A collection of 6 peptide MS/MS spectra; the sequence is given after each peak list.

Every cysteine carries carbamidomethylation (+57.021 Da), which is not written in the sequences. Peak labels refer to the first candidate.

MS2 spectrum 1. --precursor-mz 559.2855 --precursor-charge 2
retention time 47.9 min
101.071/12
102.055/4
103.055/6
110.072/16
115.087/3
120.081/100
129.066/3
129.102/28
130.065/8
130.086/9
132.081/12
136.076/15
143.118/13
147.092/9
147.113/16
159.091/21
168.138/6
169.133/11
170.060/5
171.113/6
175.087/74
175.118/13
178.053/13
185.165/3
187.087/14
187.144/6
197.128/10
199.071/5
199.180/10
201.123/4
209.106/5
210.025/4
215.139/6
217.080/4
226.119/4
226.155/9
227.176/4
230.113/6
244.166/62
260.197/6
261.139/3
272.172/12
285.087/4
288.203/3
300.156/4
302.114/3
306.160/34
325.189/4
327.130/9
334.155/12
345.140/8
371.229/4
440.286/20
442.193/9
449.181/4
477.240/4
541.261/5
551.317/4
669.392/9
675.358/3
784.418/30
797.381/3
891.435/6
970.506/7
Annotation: y1 = 147.113, y2 = 244.166, y4 = 440.286, y6 = 669.392, y7 = 784.418, y8 = 970.506, b2 = 334.155, b3 = 449.181, y1-H2O = 129.102, y1-NH3 = 130.086, y2-H2O = 226.155, y5-NH3 = 551.317, y8-NH3++ = 477.240, a2 = 306.160, int(PV-CO) = 169.133, int(PV) = 197.128, int(DT-H2O) = 199.071, int(DT) = 217.080, int(QP) = 226.119, int(TQ) = 230.113, int(WD) = 302.114, int(QPV) = 325.189, int(DTQ-H2O) = 327.130, int(DTQ) = 345.140, int(DTQP) = 442.193, imm Q = 101.071, imm F = 120.081, imm W = 159.091
Call: FWDTQPVPK 99%
Share of listed intensity explained: 59%
Residues whose order the peaks leave open: T4-Q5, P6-V7

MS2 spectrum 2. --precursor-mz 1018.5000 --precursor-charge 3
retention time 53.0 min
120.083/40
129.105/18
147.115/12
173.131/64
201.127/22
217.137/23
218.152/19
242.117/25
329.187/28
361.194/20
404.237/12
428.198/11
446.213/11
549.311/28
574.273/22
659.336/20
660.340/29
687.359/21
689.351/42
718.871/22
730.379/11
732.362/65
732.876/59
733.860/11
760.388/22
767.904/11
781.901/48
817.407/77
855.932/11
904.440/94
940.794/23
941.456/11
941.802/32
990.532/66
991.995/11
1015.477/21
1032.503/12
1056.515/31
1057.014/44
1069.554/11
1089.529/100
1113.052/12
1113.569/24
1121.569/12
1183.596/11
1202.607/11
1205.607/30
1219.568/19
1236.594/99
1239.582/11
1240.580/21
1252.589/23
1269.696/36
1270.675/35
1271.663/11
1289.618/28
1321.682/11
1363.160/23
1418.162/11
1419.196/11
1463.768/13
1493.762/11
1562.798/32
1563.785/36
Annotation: y1 = 147.115, y2 = 218.152, y3 = 404.237, y6 = 689.351, y7 = 760.388, y8 = 817.407, y9 = 904.440, y10 = 1032.503, y11 = 1089.529, y12 = 1236.594, y19++ = 1056.515, y22++ = 1205.607, y1-H2O = 129.105, y2-NH3 = 201.127, y10-NH3 = 1015.477, y12-NH3 = 1219.568, y13-H2O++ = 659.336, int(SGP) = 242.117, int(NFV) = 361.194, imm F = 120.083, y19++ M+1 = 1057.014
Call: VRSGPFGQIFRPDNFVFGQSGAGNNWAK 90%
Share of listed intensity explained: 43%
Residues whose order the peaks leave open: V1-F6, G7-I9, F10-V16, G23-N25

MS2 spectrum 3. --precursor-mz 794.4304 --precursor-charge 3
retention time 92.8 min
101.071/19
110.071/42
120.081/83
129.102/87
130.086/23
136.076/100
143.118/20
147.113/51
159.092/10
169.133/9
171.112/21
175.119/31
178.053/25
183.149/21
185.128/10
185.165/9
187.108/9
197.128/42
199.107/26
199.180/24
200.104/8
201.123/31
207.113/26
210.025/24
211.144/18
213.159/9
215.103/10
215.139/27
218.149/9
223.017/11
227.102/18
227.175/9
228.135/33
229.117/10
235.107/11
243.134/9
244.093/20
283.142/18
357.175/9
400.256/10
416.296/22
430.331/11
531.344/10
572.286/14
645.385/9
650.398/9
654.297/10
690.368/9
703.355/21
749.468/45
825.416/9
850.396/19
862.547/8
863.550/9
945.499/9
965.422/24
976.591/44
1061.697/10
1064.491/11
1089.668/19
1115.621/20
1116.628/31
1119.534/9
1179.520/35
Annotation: y1 = 147.113, y6 = 690.368, y7 = 850.396, y8 = 965.422, y9 = 1064.491, y10 = 1179.520, y12++ = 703.355, b6 = 650.398, b7 = 749.468, b8 = 862.547, b10 = 976.591, b11 = 1089.668, y1-H2O = 129.102, y1-NH3 = 130.086, b18-H2O++ = 945.499, int(IGG) = 228.135, b8 M+1 = 863.550
Call: PSRLPVVIGGLLDVDCSEDVIK 99%
Share of listed intensity explained: 33%
Protein: Clathrin heavy chain 1 (CLTC, Q00610)
Residues whose order the peaks leave open: P1-V6, S17-I21

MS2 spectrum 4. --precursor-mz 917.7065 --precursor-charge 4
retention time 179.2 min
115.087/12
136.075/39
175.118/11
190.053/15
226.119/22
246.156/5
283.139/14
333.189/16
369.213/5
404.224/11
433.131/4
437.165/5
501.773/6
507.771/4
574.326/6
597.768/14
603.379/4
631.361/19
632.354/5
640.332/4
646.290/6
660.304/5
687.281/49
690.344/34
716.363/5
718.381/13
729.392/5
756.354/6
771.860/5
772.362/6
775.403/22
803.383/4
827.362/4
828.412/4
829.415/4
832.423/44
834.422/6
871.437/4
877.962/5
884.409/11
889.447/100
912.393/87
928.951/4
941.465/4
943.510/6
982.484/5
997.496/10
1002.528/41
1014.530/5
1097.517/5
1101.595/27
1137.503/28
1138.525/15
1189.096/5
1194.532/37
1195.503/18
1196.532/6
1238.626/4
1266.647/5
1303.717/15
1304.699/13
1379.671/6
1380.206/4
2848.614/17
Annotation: y1 = 175.118, y2 = 246.156, y3 = 333.189, y4 = 404.224, y6 = 574.326, y7 = 631.361, y8 = 718.381, y9 = 775.403, y10 = 832.423, y11 = 889.447, y12 = 1002.528, y12++ = 501.773, y13 = 1101.595, y17++ = 828.412, y26++ = 1189.096, b5 = 687.281, b7 = 912.393, b9 = 1137.503, b10 = 1194.532, b10++ = 597.768, b11++ = 646.290, y11-H2O = 871.437, int(PQ) = 226.119, int(PQG) = 283.139, int(ASYD) = 437.165, imm Y = 136.075
Call: [Acetyl]-ACRQEPQPQGPPPAAGAVASYDYLVIGGGSGGLASAR 99%
Share of listed intensity explained: 68%
Protein: Glutathione reductase, mitochondrial (GSR, P00390)
Residues whose order the peaks leave open: A1-E5, P6-Q7, P8-Q9, P12-S20, Y21-L24, G32-L33

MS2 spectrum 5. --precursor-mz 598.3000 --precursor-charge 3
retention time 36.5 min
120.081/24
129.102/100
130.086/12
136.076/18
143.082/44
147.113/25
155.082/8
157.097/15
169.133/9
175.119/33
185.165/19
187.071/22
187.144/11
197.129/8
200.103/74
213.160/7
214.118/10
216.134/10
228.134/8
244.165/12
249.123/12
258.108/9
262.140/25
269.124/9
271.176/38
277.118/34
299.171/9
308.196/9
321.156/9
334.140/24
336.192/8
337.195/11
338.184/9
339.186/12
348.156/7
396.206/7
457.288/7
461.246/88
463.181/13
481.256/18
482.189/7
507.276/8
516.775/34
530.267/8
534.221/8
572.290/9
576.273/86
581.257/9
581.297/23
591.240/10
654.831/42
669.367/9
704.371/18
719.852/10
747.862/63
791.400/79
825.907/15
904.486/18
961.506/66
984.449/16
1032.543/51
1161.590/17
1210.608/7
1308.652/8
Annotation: y1 = 175.119, y4 = 461.246, y5 = 576.273, y6 = 704.371, y7 = 791.400, y7++ = 396.206, y8 = 904.486, y9 = 961.506, y9++ = 481.256, y10 = 1032.543, y10++ = 516.775, y11 = 1161.590, y11++ = 581.297, y12 = 1308.652, y12++ = 654.831, y14++ = 747.862, y16++ = 825.907, b2 = 143.082, b3 = 200.103, b4 = 299.171, y11-H2O++ = 572.290, b5-H2O = 338.184, a4 = 271.176, int(GV-CO) = 129.102, int(GV) = 157.097, int(GE) = 187.071, int(GVG) = 214.118, int(SK) = 216.134, int(AGV) = 228.134, int(EF-CO) = 249.123, int(EAG) = 258.108, int(EF) = 277.118, int(GEF) = 334.140, int(FEA) = 348.156, int(GEFE) = 463.181, imm F = 120.081
Call: AAGVGEFEAGISKN[Deamidated]GQTR 99%
Share of listed intensity explained: 79%
Residues whose order the peaks leave open: G5-E6, G15-T17

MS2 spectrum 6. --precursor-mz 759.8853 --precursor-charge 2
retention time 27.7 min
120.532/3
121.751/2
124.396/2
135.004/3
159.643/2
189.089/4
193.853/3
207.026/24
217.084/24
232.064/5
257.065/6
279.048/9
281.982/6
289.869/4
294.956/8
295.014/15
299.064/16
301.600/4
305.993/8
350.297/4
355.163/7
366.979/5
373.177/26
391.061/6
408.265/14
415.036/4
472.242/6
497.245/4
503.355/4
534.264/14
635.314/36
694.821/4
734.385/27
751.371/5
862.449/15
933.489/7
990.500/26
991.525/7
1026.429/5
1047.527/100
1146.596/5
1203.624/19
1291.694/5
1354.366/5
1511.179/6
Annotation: y5 = 534.264, y6 = 635.314, y7 = 734.385, y8 = 862.449, y9 = 933.489, y10 = 990.500, y11 = 1047.527, y12 = 1146.596, y13 = 1203.624, b2 = 217.084, b4 = 373.177, b5 = 472.242, b4-H2O = 355.163, a2 = 189.089, parent-NH3++ = 751.371
Call: SEVGVGGAQVTGSNTR 99%
Share of listed intensity explained: 62%
Protein: Cullin-3 (CUL3, Q13618)
Residues whose order the peaks leave open: S1-E2, G12-R16

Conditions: The sample material stems from Homo sapiens. Peptide fragmentation: HCD.